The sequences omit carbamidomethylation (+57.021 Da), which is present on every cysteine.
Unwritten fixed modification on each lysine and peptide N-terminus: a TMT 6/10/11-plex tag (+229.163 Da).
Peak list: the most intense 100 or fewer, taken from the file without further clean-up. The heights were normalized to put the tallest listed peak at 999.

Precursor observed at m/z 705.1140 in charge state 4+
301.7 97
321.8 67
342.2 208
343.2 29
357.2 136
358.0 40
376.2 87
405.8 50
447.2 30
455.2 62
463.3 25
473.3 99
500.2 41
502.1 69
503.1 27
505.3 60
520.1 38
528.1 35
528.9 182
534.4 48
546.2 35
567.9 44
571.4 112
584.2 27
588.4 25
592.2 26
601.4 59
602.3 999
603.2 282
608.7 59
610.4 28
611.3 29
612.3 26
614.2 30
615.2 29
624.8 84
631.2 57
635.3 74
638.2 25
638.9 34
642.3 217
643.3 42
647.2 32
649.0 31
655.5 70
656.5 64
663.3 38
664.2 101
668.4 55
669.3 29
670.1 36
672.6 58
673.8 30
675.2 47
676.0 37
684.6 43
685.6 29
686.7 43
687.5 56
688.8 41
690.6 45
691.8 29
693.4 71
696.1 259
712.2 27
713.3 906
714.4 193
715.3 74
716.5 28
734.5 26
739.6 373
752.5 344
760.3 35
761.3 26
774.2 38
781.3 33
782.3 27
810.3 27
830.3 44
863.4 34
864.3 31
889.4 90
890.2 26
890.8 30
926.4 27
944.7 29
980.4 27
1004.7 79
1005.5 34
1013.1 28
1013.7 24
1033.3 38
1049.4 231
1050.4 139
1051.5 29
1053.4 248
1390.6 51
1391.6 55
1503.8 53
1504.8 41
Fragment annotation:
m/z 376.2: y1 +K
m/z 505.3: y2 +E
m/z 602.3: y3 +P
m/z 301.7: y3++
m/z 528.9: y7++
m/z 1053.4: y16++
m/z 500.2: b4
m/z 571.4: b5 +A
m/z 642.3: b6 +A
m/z 713.3: b7 +A
m/z 357.2: b7++
m/z 889.4: b9-H2O
m/z 603.2: y3 isotope
m/z 643.3: b6 isotope
m/z 714.4: b7 isotope
Putative peptide: GAAAAAAPPPPIEEECPEDLPEK
How sure: 99%
Runners-up: none
Mods: only the fixed ones
Formula: C118[13C]8H199N27[15N]2O41S
Precursor error: -1.4 ppm
Bonds covered: 8 of 22
From protein: Retrotransposon-derived protein PEG10 (PEG10, Q86TG7)
Residues: 63-85
Organism: Homo sapiens
Precursor neutral mass: 2816.427 Da
Stretches of unproven order: G1-A4, P8-C16, P17-L20

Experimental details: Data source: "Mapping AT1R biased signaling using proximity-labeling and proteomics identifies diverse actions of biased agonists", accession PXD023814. Species sampled: Homo sapiens. Proteolysis was carried out with trypsin. The fragmentation method was CID. Fragment m/z values are accurate only to about 0.5.